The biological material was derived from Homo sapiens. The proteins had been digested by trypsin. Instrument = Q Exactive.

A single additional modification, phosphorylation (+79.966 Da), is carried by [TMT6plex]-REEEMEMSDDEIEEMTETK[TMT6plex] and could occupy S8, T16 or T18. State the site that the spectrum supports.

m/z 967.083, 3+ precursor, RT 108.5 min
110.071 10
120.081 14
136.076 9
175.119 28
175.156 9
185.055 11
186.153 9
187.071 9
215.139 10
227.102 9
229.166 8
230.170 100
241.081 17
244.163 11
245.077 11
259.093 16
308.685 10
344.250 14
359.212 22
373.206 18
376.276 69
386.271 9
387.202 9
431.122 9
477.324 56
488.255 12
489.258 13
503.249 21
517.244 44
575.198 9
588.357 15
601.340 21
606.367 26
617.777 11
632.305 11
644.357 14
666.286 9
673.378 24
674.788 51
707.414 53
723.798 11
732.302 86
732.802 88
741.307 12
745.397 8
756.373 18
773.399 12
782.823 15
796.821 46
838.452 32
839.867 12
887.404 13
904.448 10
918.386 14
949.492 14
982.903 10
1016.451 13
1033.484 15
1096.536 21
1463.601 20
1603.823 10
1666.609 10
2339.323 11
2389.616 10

It is S8, and not T16, that fits y4 at 707.414, y5 at 838.452 and y7 at 1096.536. ion(s): y2 at 477.324, y4 at 707.414 and y5 at 838.452 | fits: S8 | does not fit: T18. The modification sits at S8, so the peptide is [TMT6plex]-REEEMEMS[Phospho]DDEIEEMTETK[TMT6plex].

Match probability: 99%
Annotation: cleaved tag (230.17) | internal EE-H2O (241.08) | internal DE (245.08) | internal EE (259.09) | y1 (376.28) | b1 (386.27) | b4++ (387.20) | y2 (477.32) | b6++ (517.24) | y3-H2O (588.36) | y3 (606.37) | b3 (644.36) | b9-H3PO4++ (674.79) | y4 (707.41) | b10-H3PO4++ (732.30) | b10-H3PO4++ iso1 (732.80) | b4-NH3 (756.37) | b4 (773.40) | b11-H3PO4++ (796.82) | y5 (838.45) | y6-H2O (949.49) | b6-NH3 (1016.45) | b6 (1033.48) | y7 (1096.54) | b10-H3PO4 (1463.60)